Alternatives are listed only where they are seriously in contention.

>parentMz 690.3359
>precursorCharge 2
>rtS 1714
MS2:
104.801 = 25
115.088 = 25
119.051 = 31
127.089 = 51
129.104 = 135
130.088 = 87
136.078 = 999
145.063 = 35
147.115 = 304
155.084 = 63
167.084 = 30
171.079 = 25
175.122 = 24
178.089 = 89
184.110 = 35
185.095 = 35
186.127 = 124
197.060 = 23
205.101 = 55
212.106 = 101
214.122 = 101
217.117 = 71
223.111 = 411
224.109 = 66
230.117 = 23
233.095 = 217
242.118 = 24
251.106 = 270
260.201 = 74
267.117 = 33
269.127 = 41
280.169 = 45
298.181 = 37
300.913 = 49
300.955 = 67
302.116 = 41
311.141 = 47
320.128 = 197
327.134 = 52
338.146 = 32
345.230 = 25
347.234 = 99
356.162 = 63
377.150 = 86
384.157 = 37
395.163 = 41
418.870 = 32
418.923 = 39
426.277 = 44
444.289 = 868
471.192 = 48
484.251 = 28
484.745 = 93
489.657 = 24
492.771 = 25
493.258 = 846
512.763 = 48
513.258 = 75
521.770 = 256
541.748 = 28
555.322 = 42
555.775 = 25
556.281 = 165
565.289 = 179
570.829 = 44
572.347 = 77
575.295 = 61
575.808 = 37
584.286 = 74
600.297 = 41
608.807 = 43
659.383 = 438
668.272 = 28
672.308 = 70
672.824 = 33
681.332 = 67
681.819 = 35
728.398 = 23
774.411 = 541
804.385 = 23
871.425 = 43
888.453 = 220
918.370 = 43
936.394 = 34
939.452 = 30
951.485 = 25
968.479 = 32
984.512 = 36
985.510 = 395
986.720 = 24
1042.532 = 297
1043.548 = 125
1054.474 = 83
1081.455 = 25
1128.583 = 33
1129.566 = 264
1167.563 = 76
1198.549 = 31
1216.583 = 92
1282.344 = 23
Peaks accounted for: 147.115 y1 +K, 260.201 y2 +I, 347.234 y3 +S, 444.289 y4 +P, 572.347 y5 +Q, 659.383 y6 +S, 774.411 y7 +N[Deamidated], 888.453 y8 +N, 985.510 y9 +P, 493.258 y9²⁺, 1042.532 y10 +G, 521.770 y10²⁺, 1129.566 y11 +S, 565.289 y11²⁺, 608.807 y12²⁺ +S, 251.106 b2 +YS, 395.163 b4 +SG, 129.104 y1-H2O, 130.088 y1-NH3, 426.277 y4-H2O, 555.322 y5-NH3, 871.425 y8-NH3, 968.479 y9-NH3, 484.251 y9-H2O²⁺, 484.745 y9-NH3²⁺, 512.763 y10-H2O²⁺, 513.258 y10-NH3²⁺, 556.281 y11-H2O²⁺, 233.095 b2-H2O, 320.128 b3-H2O, 377.150 b4-H2O, 918.370 b9-H2O, 223.111 a2, 681.332 prec-H2O²⁺, 681.819 prec-NH3²⁺, 127.089 int. GP-CO, 145.063 int. SG, 155.084 int. GP, 167.084 int. PS-H2O, 184.110 int. PN-CO, 185.095 int. PS, 212.106 int. PN, 242.118 int. SGP, 269.127 int. GPN, 280.169 int. PSI-H2O, 298.181 int. PSI, 327.134 int. PNN[Deamidated], 356.162 int. SGPN, 384.157 int. GPNN[Deamidated], 136.078 imm(Y)
Candidate peptides:
- YSSGPNN[Deamidated]SQPSIK (0.98)
Modifications: deamidation on N7 | Formula: C58H90N16O23 | Calculated monoisotopic mass: 1378.6365 Da | Mass error: +15.0 ppm | Cleavages seen: 12 of 12 | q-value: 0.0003 | Measured neutral mass: 1378.657 Da | Order taken from the database: none

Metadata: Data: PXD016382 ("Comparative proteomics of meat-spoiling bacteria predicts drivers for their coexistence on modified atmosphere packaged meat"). Conditions of this sample: material: bacterial cells; medium: meat simulation medium; time: exponential growth phase. Digested with trypsin. Spectra were acquired by HCD fragmentation; the instrument was Q Exactive HF-X.